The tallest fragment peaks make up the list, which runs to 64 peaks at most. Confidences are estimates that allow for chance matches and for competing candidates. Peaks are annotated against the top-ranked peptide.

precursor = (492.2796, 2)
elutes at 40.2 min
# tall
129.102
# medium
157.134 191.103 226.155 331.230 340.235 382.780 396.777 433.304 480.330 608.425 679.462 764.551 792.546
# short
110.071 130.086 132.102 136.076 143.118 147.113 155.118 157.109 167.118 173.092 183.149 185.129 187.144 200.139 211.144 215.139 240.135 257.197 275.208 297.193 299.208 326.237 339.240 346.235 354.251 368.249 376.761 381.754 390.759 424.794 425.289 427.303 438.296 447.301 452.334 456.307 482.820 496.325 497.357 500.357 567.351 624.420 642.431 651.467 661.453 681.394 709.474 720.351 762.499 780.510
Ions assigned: y(1) at 132.102, b(2) at 226.155, b(3) at 339.240, b(5) at 567.351, b(6) at 681.394
Assignment: KPIEVNNGL
Confidence: leaning
Lower-ranked matches: KPILDNNAV (doubtful)
Precursor neutral mass: 982.545 Da

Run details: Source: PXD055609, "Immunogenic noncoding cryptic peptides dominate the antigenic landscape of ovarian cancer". The sample was prepared from Homo sapiens. The sample: clinical group: metastatic ovarian cancer; extract: HLA class I immunopeptidome. Which protease was used? None; the peptides were measured undigested. Instrument: Orbitrap Eclipse, HCD.